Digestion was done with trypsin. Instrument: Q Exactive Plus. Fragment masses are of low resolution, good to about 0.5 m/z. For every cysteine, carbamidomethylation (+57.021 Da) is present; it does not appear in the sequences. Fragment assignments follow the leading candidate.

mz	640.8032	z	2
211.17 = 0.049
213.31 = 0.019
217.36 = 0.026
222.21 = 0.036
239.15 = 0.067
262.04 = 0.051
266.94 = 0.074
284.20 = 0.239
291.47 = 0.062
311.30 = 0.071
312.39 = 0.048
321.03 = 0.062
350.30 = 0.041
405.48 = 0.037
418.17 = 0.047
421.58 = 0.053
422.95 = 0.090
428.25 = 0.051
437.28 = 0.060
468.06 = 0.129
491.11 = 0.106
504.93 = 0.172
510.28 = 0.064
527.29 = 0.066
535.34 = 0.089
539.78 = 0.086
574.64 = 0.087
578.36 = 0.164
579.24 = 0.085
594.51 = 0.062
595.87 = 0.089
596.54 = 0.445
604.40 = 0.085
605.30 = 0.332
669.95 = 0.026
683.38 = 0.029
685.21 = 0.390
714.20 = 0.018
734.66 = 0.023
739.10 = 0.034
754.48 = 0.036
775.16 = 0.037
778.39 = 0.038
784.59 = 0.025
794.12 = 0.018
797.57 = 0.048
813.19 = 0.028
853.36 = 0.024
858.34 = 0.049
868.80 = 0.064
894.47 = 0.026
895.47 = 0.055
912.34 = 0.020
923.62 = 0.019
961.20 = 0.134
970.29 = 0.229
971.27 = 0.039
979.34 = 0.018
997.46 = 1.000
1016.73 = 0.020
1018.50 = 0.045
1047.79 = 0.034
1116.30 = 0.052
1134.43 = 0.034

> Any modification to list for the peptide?
Modifications to report: none.

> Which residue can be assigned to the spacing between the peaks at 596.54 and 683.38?
The step is 86.84; serine (S) has residue mass 87.03 and matches it.

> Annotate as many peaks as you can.
284.20 = b3 | 468.06 = b5 | 578.36 = b7-H2O | 596.54 = b7 | 683.38 = b8 | 685.21 = y6 | 784.59 = b9 | 813.19 = y8 | 970.29 = b11 | 971.27 = b11 M+1 | 979.34 = y10-H2O | 997.46 = y10

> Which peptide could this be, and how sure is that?
ALVPSGASTGEYE, probability 99%